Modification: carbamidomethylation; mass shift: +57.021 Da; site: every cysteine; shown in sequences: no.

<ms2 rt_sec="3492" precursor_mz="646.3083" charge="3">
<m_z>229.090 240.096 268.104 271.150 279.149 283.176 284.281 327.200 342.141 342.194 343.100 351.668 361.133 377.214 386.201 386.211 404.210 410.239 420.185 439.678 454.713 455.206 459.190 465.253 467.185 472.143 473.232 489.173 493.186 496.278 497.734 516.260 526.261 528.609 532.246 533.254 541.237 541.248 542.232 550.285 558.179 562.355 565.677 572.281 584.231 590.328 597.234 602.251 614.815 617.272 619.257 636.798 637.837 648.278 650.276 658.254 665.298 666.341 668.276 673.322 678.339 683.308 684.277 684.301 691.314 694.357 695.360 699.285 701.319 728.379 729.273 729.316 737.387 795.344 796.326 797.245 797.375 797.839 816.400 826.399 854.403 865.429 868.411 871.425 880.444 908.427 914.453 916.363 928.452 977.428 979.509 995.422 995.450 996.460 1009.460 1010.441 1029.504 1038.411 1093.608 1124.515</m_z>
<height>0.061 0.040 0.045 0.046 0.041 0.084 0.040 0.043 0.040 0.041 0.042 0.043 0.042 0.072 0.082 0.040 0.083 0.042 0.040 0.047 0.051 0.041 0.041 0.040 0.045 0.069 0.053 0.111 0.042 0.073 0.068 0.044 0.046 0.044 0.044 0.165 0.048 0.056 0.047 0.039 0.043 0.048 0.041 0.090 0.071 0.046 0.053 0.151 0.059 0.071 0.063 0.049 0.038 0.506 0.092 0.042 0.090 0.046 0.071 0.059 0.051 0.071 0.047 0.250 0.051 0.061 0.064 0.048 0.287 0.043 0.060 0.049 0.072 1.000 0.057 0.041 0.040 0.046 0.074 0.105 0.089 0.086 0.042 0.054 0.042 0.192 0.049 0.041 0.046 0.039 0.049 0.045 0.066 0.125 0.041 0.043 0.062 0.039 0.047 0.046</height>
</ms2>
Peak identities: 404.210 y4, 533.254 y5 +E, 648.278 y6 +D, 795.344 y7 +F, 908.427 y8 +L, 454.713 y8^2+, 995.450 y9 +S, 327.200 b3 +VLN, 572.281 b5 +NM, 701.319 b6 +E, 871.425 b8 +IG, 1029.504 b10 +AS, 386.201 y4-H2O, 683.308 b6-H2O, 684.301 b6-NH3, 797.375 b7-NH3, 854.403 b8-NH3, 673.322 a6, 229.090 internal NN, 489.173 internal NNME
ID: VLNNMEIGASLFDEEGAK - high
Mods: none
Precursor error: -11.2 ppm
Bond coverage: 10 of 17
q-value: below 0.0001
Observed mass: 1935.903 Da

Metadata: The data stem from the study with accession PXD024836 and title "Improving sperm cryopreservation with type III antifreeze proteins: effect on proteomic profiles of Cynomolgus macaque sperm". Conditions of this sample: organism: Macaca fascicularis; material: sperm. Cleavage enzyme: trypsin. The mass spectrometer was timsTOF Pro.